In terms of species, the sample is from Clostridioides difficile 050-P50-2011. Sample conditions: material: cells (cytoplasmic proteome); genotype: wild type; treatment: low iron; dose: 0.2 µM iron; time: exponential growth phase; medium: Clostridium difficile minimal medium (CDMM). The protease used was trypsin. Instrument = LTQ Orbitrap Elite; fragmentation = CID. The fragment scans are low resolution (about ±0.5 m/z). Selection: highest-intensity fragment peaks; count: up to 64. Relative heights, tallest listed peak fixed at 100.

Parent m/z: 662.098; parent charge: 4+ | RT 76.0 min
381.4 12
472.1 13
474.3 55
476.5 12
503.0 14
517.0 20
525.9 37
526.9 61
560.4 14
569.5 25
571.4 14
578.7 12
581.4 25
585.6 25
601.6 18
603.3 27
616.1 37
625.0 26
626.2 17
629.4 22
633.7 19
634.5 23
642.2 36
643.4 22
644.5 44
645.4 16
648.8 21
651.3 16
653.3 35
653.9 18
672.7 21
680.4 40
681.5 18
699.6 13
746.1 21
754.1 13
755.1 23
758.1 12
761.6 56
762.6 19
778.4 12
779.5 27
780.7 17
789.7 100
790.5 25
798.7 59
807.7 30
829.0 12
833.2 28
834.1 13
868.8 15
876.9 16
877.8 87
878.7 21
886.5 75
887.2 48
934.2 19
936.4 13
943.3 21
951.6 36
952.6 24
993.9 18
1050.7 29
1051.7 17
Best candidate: VPLDGVVVDGVSM(ox)LDTSALTGESVLR - 0.99
Mods: oxidation on M13 | Molecular formula: C113H193N29O41S | Calculated monoisotopic mass: 2644.3629 Da | Matched intensity: 37% | Observed mass: 2644.363 Da | Order taken from the database: V1-V6, D9-G10, M13-L14, D15-T16, S17-A18, T20-G21, S23-R26
Ion assignments: 474.3 [y4], 581.4 [b6], 603.3 [y5], 625.0 [y12²⁺], 680.4 [b7], 699.6 [b14²⁺], 755.1 [y14²⁺], 761.6 [y7], 762.6 [y7 isotope], 779.5 [b8], 780.7 [b8 isotope], 798.7 [y15²⁺], 807.7 [b16²⁺], 886.5 [b18²⁺], 934.2 [y18²⁺ or b19-H2O²⁺], 943.3 [b19²⁺], 951.6 [b10], 952.6 [b10 isotope], 1050.7 [b11], 1051.7 [b11 isotope]